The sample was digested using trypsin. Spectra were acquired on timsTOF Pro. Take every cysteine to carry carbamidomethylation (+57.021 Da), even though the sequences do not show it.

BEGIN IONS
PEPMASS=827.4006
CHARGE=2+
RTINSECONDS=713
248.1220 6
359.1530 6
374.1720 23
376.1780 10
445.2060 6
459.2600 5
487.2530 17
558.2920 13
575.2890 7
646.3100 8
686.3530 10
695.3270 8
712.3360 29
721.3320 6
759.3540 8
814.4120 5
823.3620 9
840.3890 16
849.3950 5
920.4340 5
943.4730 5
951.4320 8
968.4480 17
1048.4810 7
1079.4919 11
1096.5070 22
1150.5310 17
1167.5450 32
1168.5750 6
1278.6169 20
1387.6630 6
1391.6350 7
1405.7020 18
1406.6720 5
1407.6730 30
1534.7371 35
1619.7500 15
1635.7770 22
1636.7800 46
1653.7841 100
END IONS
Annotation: {"248.12": "y2", "376.18": "y3", "712.34": "y6", "840.39": "y7", "968.45": "y8", "1096.51": "y9", "1167.55": "y10", "374.17": "b3", "487.25": "b4", "558.29": "b5", "686.35": "b6", "814.41": "b7", "1278.62": "b11", "1406.67": "b12", "1534.74": "b13", "359.15": "y3-NH3", "823.36": "y7-NH3", "951.43": "y8-NH3", "1079.49": "y9-NH3", "1150.53": "y10-NH3", "695.33": "b12-NH3^2+", "759.35": "b13-NH3^2+", "459.26": "a4", "1653.78": "p", "445.21": "MEIA internal"}
Plausible peptides:
1) LMEIAQQQHAQQQT [confident, 99%]
Elemental formula: C68H112N22O24S; Calculated monoisotopic mass: 1652.7941 Da; Precursor mass error: -4.5 ppm; Cleavages seen: 9 of 13; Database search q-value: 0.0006; Measured neutral mass: 1652.787 Da; Peptide ends: one end was not made by the enzyme